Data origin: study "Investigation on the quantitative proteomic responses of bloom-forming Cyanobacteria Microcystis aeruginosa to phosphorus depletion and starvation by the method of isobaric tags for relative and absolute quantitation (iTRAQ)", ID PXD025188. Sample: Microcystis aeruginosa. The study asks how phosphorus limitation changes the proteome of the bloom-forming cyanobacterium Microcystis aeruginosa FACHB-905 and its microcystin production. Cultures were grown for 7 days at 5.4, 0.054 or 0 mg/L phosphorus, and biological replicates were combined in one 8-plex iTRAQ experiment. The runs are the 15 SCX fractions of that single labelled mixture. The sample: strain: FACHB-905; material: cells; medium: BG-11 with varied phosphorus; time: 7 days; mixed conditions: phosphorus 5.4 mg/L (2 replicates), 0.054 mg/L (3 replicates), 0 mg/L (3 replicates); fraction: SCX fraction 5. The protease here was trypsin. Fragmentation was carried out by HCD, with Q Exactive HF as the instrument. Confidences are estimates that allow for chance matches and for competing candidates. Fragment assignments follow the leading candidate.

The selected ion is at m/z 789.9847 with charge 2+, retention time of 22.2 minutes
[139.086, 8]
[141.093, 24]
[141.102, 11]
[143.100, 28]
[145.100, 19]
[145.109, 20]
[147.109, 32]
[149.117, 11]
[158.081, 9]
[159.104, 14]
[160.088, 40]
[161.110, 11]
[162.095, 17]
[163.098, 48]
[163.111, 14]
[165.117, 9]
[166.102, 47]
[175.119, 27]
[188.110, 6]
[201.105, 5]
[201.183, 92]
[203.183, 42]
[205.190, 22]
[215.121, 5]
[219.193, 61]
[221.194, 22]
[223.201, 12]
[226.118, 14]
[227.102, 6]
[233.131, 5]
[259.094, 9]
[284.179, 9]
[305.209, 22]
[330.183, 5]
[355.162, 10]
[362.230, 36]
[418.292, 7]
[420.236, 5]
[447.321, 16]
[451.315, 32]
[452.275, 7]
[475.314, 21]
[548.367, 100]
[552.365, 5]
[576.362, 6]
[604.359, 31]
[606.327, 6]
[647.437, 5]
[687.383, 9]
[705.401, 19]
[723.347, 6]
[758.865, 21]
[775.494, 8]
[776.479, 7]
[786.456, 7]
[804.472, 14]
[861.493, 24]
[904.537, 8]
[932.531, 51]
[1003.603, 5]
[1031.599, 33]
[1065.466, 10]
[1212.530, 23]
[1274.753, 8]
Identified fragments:
y1 +K[iTRAQ8plex] 451.315
y2 +P 548.367
y3 +V 647.437
y5 +GA 775.494
b1 +[iTRAQ8plex]-G 362.230
b2 +L 475.314
b3 +E 604.359
b4 +T 705.401
b5 +V 804.472
b6 +G 861.493
b7 +A 932.531
b8 +V 1031.599
b5-H2O 786.456
a2 447.321
a3 576.362
a5 776.479
a7 904.537
a8 1003.603
whole tag 305.209
Assignment: [iTRAQ8plex]-GLETVGAVPK[iTRAQ8plex]
Confidence in the match: very strong, 99%
Modified residues: an iTRAQ 8-plex tag on the N-terminus and an iTRAQ 8-plex tag on K10
Molecular formula: C57[13C]14H123N17[15N]2O20
Bonds covered: 9 of 9
Source protein: Imidazole glycerol phosphate synthase subunit HisH (hisH, B0JFQ9)
Taxon: Microcystis aeruginosa